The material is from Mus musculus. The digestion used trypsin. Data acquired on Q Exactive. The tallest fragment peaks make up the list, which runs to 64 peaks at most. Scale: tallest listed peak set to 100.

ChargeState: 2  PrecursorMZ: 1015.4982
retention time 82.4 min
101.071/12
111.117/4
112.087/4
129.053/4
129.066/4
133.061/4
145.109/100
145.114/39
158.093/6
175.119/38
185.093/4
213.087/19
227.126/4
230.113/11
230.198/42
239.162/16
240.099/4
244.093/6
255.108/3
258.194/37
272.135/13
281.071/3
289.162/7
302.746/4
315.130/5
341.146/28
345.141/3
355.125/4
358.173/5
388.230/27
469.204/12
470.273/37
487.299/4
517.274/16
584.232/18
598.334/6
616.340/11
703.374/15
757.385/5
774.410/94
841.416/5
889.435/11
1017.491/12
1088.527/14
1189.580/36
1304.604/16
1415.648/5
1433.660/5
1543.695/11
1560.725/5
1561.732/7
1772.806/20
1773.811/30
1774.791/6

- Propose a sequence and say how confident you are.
  (+144.10)-LPDQQDTAQDASVEVNR
Conf.: confident, 99%
Other candidates: -

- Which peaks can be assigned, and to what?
  y1 175.119
y2 289.162
y3 388.230
y4 517.274
y5 616.340
y6 703.374
y7 774.410
y8 889.435
y9 1017.491
y10 1088.527
y11 1189.580
y12 1304.604
y14 1560.725
y16 1772.806
b1 258.194
b3 470.273
b4 598.334
b6 841.416
y1-17 158.093
y2-17 272.135
y7-17 757.385
y13-17 1415.648
y14-17 1543.695
a1 230.198
PD-28 internal 185.093
PD internal 213.087
DQ internal 244.093
AQD internal 315.130
PDQ internal 341.146
QDT internal 345.141
PDQQ internal 469.204
PDQQD internal 584.232
immonium Q 101.071
immonium R-17 112.087
intact tag 145.109
y14 iso1 1561.732
y16 iso1 1773.811